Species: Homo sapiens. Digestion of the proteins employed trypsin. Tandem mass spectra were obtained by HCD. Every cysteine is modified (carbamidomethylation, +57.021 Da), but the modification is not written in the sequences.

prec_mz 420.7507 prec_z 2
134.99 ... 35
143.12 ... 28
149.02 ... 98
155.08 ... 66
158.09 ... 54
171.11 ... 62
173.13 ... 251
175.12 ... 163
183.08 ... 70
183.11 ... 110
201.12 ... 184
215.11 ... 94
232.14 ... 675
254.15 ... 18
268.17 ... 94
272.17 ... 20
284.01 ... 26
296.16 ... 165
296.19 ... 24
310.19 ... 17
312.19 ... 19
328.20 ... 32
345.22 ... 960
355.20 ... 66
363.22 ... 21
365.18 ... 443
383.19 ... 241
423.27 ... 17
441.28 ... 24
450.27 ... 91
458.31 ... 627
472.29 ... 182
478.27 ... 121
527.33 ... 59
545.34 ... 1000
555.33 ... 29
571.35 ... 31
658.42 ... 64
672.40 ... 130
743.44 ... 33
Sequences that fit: {"[-17.0265]-QALSLLGR": 0.99}
Theoretical neutral mass: 839.4865 Da
Precursor mass error: +0.4 ppm
Share of listed intensity explained: 88%
Protein: Mitogen-activated protein kinase 7 (MAPK7, Q13164)
Residues: 319-326
Protein's organism: Homo sapiens
Precursor neutral mass: 839.487 Da
Order not fixed by the main ion series: Q1-A2
Fragment matches:
134.99 ... 35 ?
143.12 ... 28 internal LG-28
149.02 ... 98 ?
155.08 ... 66 a2
158.09 ... 54 y1-17
171.11 ... 62 internal LG
173.13 ... 251 internal LS-28
175.12 ... 163 y1
183.08 ... 70 b2
183.11 ... 110 internal LS-18
201.12 ... 184 internal LS
215.11 ... 94 y2-17
232.14 ... 675 y2
254.15 ... 18 ?
268.17 ... 94 a3
272.17 ... 20 ?
284.01 ... 26 ?
296.16 ... 165 b3
296.19 ... 24 ?
310.19 ... 17 ?
312.19 ... 19 ?
328.20 ... 32 y3-17
345.22 ... 960 y3
355.20 ... 66 a4
363.22 ... 21 ?
365.18 ... 443 b4-18
383.19 ... 241 b4
423.27 ... 17 ?
441.28 ... 24 y4-17
450.27 ... 91 ?
458.31 ... 627 y4
472.29 ... 182 ?
478.27 ... 121 b5-18
527.33 ... 59 y5-18
545.34 ... 1000 y5
555.33 ... 29 ?
571.35 ... 31 ?
658.42 ... 64 y6
672.40 ... 130 ?
743.44 ... 33 ?